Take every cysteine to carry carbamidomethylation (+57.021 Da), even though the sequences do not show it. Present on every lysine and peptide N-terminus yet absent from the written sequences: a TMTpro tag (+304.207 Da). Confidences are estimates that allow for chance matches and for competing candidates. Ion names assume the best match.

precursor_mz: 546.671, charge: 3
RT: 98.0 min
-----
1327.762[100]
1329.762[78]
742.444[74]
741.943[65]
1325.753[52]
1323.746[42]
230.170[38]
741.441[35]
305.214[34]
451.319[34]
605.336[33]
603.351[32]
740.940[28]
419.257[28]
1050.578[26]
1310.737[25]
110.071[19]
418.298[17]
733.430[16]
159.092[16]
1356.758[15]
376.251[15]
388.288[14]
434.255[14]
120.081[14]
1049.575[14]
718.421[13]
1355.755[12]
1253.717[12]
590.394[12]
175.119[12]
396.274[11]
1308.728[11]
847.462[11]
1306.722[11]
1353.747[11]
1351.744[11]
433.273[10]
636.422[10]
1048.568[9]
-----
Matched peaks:
451.319: y1
396.274: y4 2+
419.257: b1
605.336: b2
718.421: b3
847.462: b4
590.394: y2-NH3
159.092: imm W
305.214: tag ion
Suggested sequence: NWIEALRK - 0.99
Modifications: only the fixed ones
Calculated mass: 1636.9910 Da
Intensity explained: 19%
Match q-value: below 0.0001
From protein: TRIO and F-actin-binding protein (TRIOBP, Q9H2D6)
Location: 1877-1884
Neutral mass: 1636.991 Da
Order not shown by the fragments: A5-R7

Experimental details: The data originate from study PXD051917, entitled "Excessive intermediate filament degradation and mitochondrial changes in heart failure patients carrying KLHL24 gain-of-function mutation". The sample was taken from Homo sapiens. The protein sample was treated with trypsin for digestion. Instrument: Orbitrap Exploris 480 (fragmentation by HCD).